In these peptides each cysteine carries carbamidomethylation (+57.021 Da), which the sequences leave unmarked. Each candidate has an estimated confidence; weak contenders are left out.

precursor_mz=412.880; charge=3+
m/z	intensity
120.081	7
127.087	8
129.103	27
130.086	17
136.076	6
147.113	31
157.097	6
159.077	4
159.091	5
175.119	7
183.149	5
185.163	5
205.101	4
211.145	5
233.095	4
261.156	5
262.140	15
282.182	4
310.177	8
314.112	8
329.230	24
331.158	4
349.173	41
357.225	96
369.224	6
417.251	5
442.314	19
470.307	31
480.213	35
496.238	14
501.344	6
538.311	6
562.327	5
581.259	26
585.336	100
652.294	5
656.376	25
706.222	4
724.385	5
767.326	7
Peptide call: RSLLDATMSDK - 0.99
Theoretical neutral mass: 1235.6180 Da | Explained intensity: 79% | Backbone bonds with an ion: 8 of 10 | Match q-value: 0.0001 | From protein: Remodeling and spacing factor 1-like (LOC113497447, A0A7E5VXF6) | Taxon: Trichoplusia ni | Precursor neutral mass: 1235.618 Da
Ions assigned: y1 +K = 147.113, y2 +D = 262.140, y3 +S = 349.173, y4 +M = 480.213, y5 +T = 581.259, y6 +A = 652.294, y7 +D = 767.326, b3 +RSL = 357.225, b4 +L = 470.307, b5 +D = 585.336, b6 +A = 656.376, y1-H2O = 129.103, y1-NH3 = 130.086, y3-H2O = 331.158, a3 = 329.230, a4 = 442.314, int TM-CO = 205.101, int TM = 233.095

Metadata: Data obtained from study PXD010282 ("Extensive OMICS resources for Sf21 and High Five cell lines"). Organisms in this study: Spodoptera frugiperda and Trichoplusia ni. Sample conditions: strain: High Five; material: cells; extract: tryptic peptides, high pH reversed-phase prefractionated; method: MaxQuant Andromeda peak list, HCD FTMS. The sample was digested using trypsin. Note that fragments of known charge are reported as if singly charged.